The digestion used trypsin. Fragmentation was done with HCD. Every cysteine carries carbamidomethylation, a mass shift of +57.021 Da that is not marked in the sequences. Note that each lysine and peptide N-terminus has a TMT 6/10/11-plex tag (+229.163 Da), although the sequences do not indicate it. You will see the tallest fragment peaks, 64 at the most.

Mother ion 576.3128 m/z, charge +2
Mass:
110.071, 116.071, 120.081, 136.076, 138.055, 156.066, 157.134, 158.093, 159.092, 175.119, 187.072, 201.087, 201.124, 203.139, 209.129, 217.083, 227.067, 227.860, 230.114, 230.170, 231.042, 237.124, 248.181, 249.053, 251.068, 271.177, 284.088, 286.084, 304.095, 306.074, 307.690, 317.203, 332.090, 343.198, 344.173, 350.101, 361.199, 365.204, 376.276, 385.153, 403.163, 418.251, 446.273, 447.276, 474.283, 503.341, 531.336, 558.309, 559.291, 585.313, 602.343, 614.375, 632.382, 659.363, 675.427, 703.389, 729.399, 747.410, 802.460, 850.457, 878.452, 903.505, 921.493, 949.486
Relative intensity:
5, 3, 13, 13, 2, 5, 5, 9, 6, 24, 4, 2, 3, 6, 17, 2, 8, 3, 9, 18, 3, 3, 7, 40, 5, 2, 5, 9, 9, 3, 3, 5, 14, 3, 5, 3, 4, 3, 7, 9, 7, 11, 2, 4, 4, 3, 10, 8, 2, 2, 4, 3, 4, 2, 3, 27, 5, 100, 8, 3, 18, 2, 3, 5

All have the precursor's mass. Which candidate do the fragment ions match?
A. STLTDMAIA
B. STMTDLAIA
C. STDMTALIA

Option A: STLTDMAIA.

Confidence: 99%
Peaks accounted for:
  747.41 b5+
  230.17 tag ion
  878.45 b6+
  418.25 b2+
  531.34 b3+
  203.14 y2+
  949.49 b7+
  317.20 b1+
  729.40 b5-H2O+
  632.38 b4+
  503.34 a3+
  850.46 a6+
  614.38 b4-H2O+
  921.49 a7+